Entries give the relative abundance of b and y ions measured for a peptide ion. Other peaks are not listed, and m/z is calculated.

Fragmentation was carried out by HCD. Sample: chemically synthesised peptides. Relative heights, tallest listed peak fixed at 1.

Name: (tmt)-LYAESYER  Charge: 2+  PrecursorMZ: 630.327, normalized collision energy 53
    Mz 175.119 Int 1.00 y1
    Mz 304.162 Int 0.09 y2
    Mz 343.254 Int 0.69 b1
    Mz 467.225 Int 0.05 y3
    Mz 506.318 Int 0.62 b2
    Mz 554.257 Int 0.12 y4
    Mz 577.355 Int 0.37 b3
    Mz 706.397 Int 0.23 b4
    Mz 793.429 Int 0.03 b5

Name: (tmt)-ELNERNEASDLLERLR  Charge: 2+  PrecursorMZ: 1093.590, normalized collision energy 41
    Mz 175.119 Int 0.85 y1
    Mz 288.203 Int 0.49 y2
    Mz 359.213 Int 1.00 b1
    Mz 444.304 Int 0.42 y3
    Mz 472.297 Int 0.43 b2
    Mz 586.340 Int 0.50 b3
    Mz 658.352 Int 0.10 y11^2
    Mz 694.336 Int 0.92 b10^2
    Mz 715.382 Int 0.44 b4
    Mz 736.402 Int 0.11 y12^2
    Mz 750.878 Int 0.22 b11^2
    Mz 799.515 Int 0.59 y6
    Mz 807.420 Int 0.25 b12^2
    Mz 871.484 Int 0.27 b5
    Mz 871.942 Int 0.17 b13^2
    Mz 949.992 Int 0.21 b14^2
    Mz 985.526 Int 0.26 b6
    Mz 1006.534 Int 0.29 b15^2
    Mz 1114.569 Int 0.15 b7
    Mz 1315.696 Int 0.16 y11
    Mz 1387.665 Int 0.46 b10

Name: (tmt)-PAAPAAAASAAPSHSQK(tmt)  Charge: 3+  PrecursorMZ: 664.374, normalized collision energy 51
    Mz 327.223 Int 0.02 b1
    Mz 364.716 Int 0.05 y4^2
    Mz 376.276 Int 0.27 y1
    Mz 398.260 Int 0.58 b2
    Mz 469.297 Int 1.00 b3
    Mz 504.334 Int 0.17 y2
    Mz 566.350 Int 0.06 b4
    Mz 591.366 Int 0.38 y3
    Mz 637.387 Int 0.68 b5
    Mz 708.424 Int 0.48 b6
    Mz 728.425 Int 0.05 y4
    Mz 779.461 Int 0.14 b7
    Mz 815.457 Int 0.02 y5
    Mz 850.498 Int 0.05 b8
    Mz 912.510 Int 0.04 y6
    Mz 937.530 Int 0.03 b9